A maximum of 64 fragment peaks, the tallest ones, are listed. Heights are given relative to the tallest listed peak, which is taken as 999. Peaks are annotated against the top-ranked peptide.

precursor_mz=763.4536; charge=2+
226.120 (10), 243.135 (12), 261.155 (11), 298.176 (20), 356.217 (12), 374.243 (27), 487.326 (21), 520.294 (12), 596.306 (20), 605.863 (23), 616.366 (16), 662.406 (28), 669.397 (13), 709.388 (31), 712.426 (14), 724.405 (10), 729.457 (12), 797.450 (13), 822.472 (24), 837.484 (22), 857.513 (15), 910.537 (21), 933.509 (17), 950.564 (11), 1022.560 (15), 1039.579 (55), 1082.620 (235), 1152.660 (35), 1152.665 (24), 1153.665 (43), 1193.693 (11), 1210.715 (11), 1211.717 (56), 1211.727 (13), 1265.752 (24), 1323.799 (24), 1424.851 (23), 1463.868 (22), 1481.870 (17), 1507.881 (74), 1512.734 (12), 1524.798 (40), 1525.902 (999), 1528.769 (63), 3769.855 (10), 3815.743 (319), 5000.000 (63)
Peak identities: y2 +NK at 261.155; y3 +L at 374.243; y4 +I at 487.326; y5 +E at 616.366; y6 +L at 729.457; y7 +Q at 857.513; y9 +PQ at 1082.620; y10 +K at 1210.715; y10(2+) at 605.863; y11 +I at 1323.799; y11(2+) at 662.406; y12 +T at 1424.851; b6 at 669.397; b7 +Q at 797.450; b8 +L at 910.537; b9 +E at 1039.579; b9(2+) at 520.294; b10 +I at 1152.660; b11 +L at 1265.752; y6-NH3 at 712.426; y10-NH3 at 1193.693; b3-H2O at 298.176; b9-NH3 at 1022.560; precursor at 1525.902; int(LEI) at 356.217; int(PQQLE) at 596.306; int(PQQLEI) at 709.388; b10 M+1 at 1153.665; y10 M+1 at 1211.727
Peptide call: TTIKPQQLEILNK
How sure: 99%
Modified residues: none; Monoisotopic mass: 1524.8875 Da; Share of listed intensity explained: 69%; Cleavages seen: 10 of 12; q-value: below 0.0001; Residues whose order the peaks leave open: P5-Q6, N12-K13

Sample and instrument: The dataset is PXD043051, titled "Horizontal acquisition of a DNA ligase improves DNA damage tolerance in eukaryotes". The origin of the sample is Adineta vaga. Experimental condition: material: whole animal soluble protein extract. The protease used was trypsin. Instrument | timsTOF Pro.